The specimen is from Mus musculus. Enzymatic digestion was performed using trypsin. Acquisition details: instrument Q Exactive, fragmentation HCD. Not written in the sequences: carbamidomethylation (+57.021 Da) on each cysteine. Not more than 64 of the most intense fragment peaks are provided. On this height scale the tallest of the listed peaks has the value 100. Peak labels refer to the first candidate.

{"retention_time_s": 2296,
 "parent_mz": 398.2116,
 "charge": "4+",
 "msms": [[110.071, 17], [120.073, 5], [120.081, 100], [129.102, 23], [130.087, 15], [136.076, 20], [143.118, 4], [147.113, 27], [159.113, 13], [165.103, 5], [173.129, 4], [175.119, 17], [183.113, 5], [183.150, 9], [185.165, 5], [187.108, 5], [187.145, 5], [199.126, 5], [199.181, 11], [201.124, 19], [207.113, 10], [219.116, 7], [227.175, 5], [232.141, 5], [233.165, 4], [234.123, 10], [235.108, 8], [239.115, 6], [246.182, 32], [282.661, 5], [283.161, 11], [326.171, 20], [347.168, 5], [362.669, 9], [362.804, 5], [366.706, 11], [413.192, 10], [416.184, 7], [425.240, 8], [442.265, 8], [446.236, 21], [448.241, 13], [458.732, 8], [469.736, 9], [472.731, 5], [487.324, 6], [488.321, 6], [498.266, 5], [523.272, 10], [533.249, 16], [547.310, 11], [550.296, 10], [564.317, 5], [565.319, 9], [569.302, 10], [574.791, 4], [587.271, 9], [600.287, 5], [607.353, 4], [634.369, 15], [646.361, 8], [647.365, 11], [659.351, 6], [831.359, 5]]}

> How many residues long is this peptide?
The peptide has 14 residues.

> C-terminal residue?
Lysine, written K.

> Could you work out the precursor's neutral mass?
(m/z − 1.00728) × 4 = 1588.817 Da.

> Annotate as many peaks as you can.
110.071 [immonium H], 120.081 [immonium F], 129.102 [y1-H2O], 130.087 [y1-NH3], 147.113 [y1], 207.113 [a2], 235.108 [b2], 246.182 [y2], 416.184 [b7^2], 448.241 [y4], 472.731 [b8^2], 547.310 [y5], 831.359 [b7]

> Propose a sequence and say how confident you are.
FSTDKDHLVVSDVK
Estimated confidence: firm, 99%

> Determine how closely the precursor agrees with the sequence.
The m/z should be 398.2097 in theory, so the error is +4.8 ppm.